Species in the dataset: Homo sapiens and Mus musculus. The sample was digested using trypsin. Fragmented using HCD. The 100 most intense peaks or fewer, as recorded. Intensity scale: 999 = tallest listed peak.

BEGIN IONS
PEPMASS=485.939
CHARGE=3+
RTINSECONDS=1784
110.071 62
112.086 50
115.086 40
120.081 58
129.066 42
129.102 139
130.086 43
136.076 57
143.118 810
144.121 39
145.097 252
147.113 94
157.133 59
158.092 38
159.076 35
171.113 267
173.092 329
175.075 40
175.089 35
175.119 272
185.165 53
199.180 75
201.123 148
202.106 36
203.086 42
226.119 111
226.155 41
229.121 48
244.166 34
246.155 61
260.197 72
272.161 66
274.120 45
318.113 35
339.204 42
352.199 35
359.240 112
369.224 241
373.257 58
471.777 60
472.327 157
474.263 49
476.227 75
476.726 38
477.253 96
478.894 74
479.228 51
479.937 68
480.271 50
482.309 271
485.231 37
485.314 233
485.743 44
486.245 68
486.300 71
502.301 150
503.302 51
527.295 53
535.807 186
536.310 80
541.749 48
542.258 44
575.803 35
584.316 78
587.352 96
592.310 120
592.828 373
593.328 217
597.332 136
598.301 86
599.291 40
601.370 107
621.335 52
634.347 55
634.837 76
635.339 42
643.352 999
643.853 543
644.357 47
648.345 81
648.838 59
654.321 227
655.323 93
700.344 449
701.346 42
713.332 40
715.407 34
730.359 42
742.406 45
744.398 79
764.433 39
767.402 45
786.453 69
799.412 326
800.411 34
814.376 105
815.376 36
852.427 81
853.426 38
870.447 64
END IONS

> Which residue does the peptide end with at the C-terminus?
That is arginine (R).

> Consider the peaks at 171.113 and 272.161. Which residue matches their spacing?
The step is 101.048; threonine (T) has residue mass 101.048 and matches it.

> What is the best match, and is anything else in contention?
GLTNQRAQDILAR [almost certain]

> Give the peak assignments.
immonium R-NH3: 112.086
a2: 143.118
a2 M+1: 144.121
y1-NH3: 158.092
b2: 171.113
y1: 175.119
a3: 244.166
y2: 246.155
b3: 272.161
y3: 359.240
y8²⁺: 471.777
y4: 472.327
precursor-H2O³⁺: 479.937
precursor-H2O³⁺ M+1: 480.271
y9-NH3²⁺: 527.295
y9²⁺: 535.807
y9²⁺ M+1: 536.310
y10-NH3²⁺: 584.316
y5: 587.352
y10²⁺: 592.828
y10²⁺ M+1: 593.328
y11-H2O²⁺: 634.347
y11-NH3²⁺: 634.837
y11-NH3²⁺ M+1: 635.339
y11²⁺: 643.352
y11²⁺ M+1: 643.853
y11²⁺ M+2: 644.357
y6: 715.407
y7: 786.453
b8-NH3: 852.427
b8-NH3 M+1: 853.426
Probable co-eluting peptide: KPPPDGPYVEVVR [z=3] - b2 226.155, y3 373.257, y4 502.301, b6 592.310, y5 601.370, y6 764.433